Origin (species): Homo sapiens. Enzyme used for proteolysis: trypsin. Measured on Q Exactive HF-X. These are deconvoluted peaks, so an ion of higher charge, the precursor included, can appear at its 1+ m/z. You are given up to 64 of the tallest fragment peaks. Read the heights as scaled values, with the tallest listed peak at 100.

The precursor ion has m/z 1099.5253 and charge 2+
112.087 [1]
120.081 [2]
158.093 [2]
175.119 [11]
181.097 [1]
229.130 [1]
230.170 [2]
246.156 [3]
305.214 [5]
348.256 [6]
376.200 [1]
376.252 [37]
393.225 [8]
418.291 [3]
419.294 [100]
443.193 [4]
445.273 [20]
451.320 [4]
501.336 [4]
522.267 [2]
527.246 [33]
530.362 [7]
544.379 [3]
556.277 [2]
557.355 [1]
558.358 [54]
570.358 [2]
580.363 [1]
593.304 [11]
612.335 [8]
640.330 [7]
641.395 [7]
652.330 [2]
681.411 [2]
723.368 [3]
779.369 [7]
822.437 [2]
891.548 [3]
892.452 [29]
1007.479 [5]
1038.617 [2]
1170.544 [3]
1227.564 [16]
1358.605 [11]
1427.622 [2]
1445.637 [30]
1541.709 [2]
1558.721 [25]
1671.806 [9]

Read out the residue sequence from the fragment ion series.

The precursor's neutral mass is 2197.036 Da, given m/z 1099.5253 and charge 2+.

y series (read from the C-terminus; start 19.018, water plus a proton):
y1 175.119: +156.101 = R
y2 246.156: +71.037 = A
y3 393.225: +147.069 = F
y4 522.267: +129.042 = E
y5 593.304: +71.037 = A
y? 779.369: +186.065 = a mass that would fit W, or A + D, or E + G
y? 892.452: +113.083 = L/I
y? 1007.479: +115.027 = D
y? 1170.544: +163.065 = Y
y? 1227.564: +57.020 = G
y? 1358.605: +131.041 = M
y? 1445.637: +87.032 = S
y? 1558.721: +113.084 = L/I
y? 1671.806: +113.085 = L/I
Delta mass, final y ion to intact peptide (MH+): 526.24 = a stretch that the mass alone does not identify

b series read N-terminus first; origin at a proton (1.007):
b1 376.252: +375.245 = A with the terminal +304.21
b2 527.246: +150.994 = C(+47.98)
b3 640.330: +113.084 = L/I

So far the sequence reads (+304.21)-AC(+47.98)LLSMGYDL{186.065}AEFAR, with masses in place of the unread parts. Mass does not tell L from I, so L stands for either.

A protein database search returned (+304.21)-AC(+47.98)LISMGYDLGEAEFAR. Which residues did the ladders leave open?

GE weighs 186.064, for the gap of 186.065.
Its calculated mass is 2197.036 Da, and the precursor gives 2197.036.

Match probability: 0.90
Fragment ions: 175.119 = y1, 246.156 = y2, 393.225 = y3, 522.267 = y4, 593.304 = y5, 779.369 = y7, 892.452 = y8, 1007.479 = y9, 1170.544 = y10, 1227.564 = y11, 1358.605 = y12, 1445.637 = y13, 1558.721 = y14, 1671.806 = y15, 376.252 = b1, 527.246 = b2, 640.330 = b3, 158.093 = y1-NH3, 229.130 = y2-NH3, 376.200 = y3-NH3, 1427.622 = y13-H2O, 822.437 = b5-H2O, 348.256 = a1, 612.335 = a3, 112.087 = immonium R-NH3, 120.081 = immonium F, 305.214 = cleaved tag